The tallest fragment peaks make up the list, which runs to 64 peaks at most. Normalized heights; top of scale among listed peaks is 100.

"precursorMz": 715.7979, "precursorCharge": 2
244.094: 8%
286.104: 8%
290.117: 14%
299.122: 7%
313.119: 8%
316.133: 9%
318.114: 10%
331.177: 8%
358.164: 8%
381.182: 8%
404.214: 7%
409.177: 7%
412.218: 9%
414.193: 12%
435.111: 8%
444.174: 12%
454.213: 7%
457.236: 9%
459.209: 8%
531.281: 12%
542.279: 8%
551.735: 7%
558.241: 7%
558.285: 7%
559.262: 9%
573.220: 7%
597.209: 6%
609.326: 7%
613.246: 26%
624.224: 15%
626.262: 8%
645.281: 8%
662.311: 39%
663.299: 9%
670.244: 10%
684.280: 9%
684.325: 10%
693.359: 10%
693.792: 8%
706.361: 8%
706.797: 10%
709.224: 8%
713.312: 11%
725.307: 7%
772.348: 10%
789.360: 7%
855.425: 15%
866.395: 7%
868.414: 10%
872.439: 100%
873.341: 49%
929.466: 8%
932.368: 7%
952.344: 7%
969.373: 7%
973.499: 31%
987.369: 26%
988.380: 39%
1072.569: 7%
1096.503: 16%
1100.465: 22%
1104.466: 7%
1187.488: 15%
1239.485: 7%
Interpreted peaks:
ion	m/z
y3+	454.213
y5+	713.312
y6+	873.341
y7+	987.369
y8+	1100.465
y9+	1187.488
b2+	244.094
b5+	558.241
y2-NH3+	290.117
y4-NH3+	597.209
b3-H2O+	313.119
prec-H2O++	706.797
Best candidate: [Carbamidomethyl]-GESINC[Carbamidomethyl]VC[Carbamidomethyl]FC[Carbamidomethyl]K
Estimated probability: 0.70
Other contenders: anything else, probability 0.30

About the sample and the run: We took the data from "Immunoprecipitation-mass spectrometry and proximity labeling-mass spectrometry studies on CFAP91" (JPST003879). Material from Mus musculus was analysed. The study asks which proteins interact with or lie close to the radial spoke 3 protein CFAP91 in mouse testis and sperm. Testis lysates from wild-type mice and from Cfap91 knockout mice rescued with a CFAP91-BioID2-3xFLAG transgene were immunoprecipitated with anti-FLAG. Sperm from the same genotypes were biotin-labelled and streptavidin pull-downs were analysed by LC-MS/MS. Experimental condition: method: nanoLC-MS/MS, timsTOF Pro. Digest: trypsin.